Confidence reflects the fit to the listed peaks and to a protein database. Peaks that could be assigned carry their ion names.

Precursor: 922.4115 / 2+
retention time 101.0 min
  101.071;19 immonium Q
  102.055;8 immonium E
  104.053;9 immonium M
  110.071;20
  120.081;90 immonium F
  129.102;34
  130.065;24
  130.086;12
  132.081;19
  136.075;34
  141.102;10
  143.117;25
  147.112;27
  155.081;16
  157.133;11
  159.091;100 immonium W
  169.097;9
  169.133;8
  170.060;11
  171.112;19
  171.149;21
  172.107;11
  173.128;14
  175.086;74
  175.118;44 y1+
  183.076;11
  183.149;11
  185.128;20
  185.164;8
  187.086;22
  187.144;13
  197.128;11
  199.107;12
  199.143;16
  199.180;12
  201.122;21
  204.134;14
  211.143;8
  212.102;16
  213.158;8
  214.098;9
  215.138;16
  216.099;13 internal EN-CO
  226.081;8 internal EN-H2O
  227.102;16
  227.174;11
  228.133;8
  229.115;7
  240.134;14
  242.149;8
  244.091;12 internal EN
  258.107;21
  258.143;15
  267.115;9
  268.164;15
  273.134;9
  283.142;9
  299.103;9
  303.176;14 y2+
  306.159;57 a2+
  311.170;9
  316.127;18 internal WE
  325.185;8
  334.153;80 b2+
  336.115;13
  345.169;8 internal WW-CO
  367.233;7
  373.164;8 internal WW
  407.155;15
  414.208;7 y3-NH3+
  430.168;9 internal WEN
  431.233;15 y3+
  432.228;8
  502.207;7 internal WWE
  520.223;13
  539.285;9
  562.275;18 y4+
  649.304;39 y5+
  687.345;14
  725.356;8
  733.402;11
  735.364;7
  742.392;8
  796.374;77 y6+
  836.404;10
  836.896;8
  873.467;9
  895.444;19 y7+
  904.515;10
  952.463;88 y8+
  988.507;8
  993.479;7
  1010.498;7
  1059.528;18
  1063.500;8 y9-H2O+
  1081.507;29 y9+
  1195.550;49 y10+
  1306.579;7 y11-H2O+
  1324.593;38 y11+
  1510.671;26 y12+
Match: FWWENEGVFSMQQR - firm
Elemental formula: C85H114N22O23S | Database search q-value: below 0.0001 | Species: Homo sapiens | Stretches of unproven order: F1-W2

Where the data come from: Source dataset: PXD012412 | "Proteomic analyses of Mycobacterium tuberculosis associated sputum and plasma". The study covers Mycobacterium tuberculosis and Homo sapiens. Experimental condition: extract: FASP tryptic digest. Proteins were proteolysed with trypsin. Acquired on Q Exactive with HCD.